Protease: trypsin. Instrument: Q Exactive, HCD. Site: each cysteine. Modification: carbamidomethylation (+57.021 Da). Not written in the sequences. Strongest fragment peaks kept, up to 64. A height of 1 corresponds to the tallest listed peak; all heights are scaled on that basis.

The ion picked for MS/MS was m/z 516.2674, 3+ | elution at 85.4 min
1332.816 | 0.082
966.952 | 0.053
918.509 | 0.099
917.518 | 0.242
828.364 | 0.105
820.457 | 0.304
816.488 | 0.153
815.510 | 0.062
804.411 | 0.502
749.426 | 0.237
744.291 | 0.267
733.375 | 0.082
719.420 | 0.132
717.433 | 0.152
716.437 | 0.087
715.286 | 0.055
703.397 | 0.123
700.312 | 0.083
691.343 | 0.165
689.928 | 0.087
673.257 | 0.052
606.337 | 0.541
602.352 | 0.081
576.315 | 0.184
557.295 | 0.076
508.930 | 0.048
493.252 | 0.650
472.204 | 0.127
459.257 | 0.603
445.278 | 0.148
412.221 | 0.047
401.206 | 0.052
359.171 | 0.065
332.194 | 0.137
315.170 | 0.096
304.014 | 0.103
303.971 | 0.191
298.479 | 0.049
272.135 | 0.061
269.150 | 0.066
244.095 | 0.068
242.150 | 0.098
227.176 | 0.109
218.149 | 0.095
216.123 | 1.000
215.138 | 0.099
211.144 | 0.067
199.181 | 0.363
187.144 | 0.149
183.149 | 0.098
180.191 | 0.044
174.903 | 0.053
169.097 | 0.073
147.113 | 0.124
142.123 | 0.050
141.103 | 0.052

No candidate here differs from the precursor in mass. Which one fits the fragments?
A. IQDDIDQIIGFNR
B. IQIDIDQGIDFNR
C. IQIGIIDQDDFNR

A = IQDDIDQIIGFNR.

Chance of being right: 99%
Assigned peaks:
  493.252 y_4
  606.337 y_5
  719.420 y_6
  242.150 b_2
  472.204 b_4
  700.312 b_6
  272.135 y_2-NH3